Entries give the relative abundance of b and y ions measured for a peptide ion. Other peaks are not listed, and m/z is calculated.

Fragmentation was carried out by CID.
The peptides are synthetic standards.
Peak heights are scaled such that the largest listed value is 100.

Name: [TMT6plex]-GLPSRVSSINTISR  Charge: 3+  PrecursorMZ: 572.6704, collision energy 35
175.119	10	y1+
262.151	5	y2+
287.192	10	b1+
370.734	48	b5++
375.235	5	y3+
400.276	52	b2+
420.269	5	b6++
463.785	5	b7++
476.283	12	y4+
488.775	2	y9++
507.301	12	b8++
563.843	19	b9++
584.361	12	b4+
590.326	29	y5+
610.341	2	y11++
620.864	50	b10++
658.868	36	y12++
671.388	100	b11++
703.410	17	y6+
715.410	9	y13++
727.930	57	b12++
740.462	2	b5+
771.446	95	b13++
790.442	19	y7+
877.474	28	y8+
976.542	29	y9+

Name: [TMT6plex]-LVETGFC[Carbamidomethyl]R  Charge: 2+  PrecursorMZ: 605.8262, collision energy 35
175.119	4	y1+
335.150	3	y2+
343.254	52	b1+
434.703	1	y7++
442.323	29	b2+
482.218	5	y3+
539.240	18	y4+
571.365	88	b3+
640.287	100	y5+
672.413	17	b4+
729.434	57	b5+
769.330	52	y6+
868.398	100	y7+
876.503	72	b6+
1036.533	28	b7+

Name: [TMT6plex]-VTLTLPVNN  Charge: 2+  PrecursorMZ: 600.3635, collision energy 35
247.104	6	y2+
430.286	1	b2+
443.225	83	y4+
543.370	5	b3+
556.309	6	y5+
644.418	5	b4+
657.357	1	y6+
757.502	100	b5+
953.623	10	b7+
1067.666	2	b8+

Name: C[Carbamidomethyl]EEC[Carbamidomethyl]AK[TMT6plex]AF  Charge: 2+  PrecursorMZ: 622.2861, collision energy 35
237.123	2	y2+
290.081	13	b2+
413.228	1	y5++
419.123	13	b3+
477.749	3	y6++
504.228	56	b6++
539.747	100	b7++
542.271	2	y7++
579.154	10	b4+
594.381	30	y3+
650.191	7	b5+
665.418	16	y4+
825.449	20	y5+
954.492	20	y6+
1007.449	2	b6+

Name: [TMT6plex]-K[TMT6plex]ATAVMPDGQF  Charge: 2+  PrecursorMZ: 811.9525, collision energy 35
465.313	22	b5++
466.193	3	y4+
530.833	36	b6++
563.246	37	y5+
579.359	2	b7++
587.428	4	b1+
636.873	100	b8++
658.465	4	b2+
665.384	6	b9++
694.286	23	y6+
729.413	79	b10++
759.513	5	b3+
793.355	3	y7+
830.550	13	b4+
864.392	1	y8+
929.618	39	b5+
1036.477	1	y10+
1060.659	83	b6+
1272.739	1	b8+
1329.760	3	b9+

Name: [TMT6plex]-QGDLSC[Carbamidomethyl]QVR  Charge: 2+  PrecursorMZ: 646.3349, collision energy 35
274.187	1	y2+
358.229	12	b1+
402.246	2	y3+
415.250	4	b2+
530.277	100	b3+
562.277	3	y4+
649.309	2	y5+
730.393	14	b5+
762.393	92	y6+
877.420	3	y7+
890.424	8	b6+
934.441	22	y8+
1018.482	15	b7+
1117.551	12	b8+

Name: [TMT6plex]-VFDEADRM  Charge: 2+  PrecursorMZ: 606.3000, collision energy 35
246.615	1	y4++
306.159	43	y2+
329.239	14	b1+
421.186	1	y3+
476.307	6	b2+
492.223	26	y4+
531.775	36	b7++
591.334	100	b3+
621.266	73	y5+
720.377	33	b4+
736.293	5	y6+
791.414	14	b5+
883.361	23	y7+
906.441	71	b6+